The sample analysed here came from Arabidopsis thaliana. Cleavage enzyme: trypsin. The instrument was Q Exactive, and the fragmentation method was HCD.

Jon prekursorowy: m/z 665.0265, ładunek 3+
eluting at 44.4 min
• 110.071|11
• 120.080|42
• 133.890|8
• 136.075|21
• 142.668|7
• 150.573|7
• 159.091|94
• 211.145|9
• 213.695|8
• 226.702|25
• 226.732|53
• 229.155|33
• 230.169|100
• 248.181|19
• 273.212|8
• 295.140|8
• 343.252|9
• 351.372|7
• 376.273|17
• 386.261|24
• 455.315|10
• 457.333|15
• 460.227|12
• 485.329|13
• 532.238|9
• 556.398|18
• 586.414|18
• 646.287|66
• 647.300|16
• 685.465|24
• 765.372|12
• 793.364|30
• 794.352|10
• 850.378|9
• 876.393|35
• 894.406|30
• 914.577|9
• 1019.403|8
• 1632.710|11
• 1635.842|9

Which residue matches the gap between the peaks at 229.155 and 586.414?
They sit 357.259 apart, and that matches lysine (K) with a TMT 6/10/11-plex tag (residue mass 357.258).

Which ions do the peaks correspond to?
y2 = 229.155, y3 = 586.414, y4++ = 343.252, b2 = 460.227, b4 = 646.287, b5 = 793.364, b6 = 894.406, y2-H2O = 211.145, b6-H2O = 876.393, a5 = 765.372, int K[TMT6plex]P = 455.315, int VK[TMT6plex] = 457.333, int VVK[TMT6plex] = 556.398, imm. F = 120.080, imm. W = 159.091, tag ion = 230.169, b4 13C = 647.300

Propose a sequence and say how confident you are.
[TMT6plex]-DDADFTWEVVK[TMT6plex]PL - near certain

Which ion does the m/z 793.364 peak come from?
m/z 793.364 is b5: the first 5 residues (DDADF), charge 1+.

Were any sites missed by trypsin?
No.

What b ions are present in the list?
b2, b4, b5 and b6.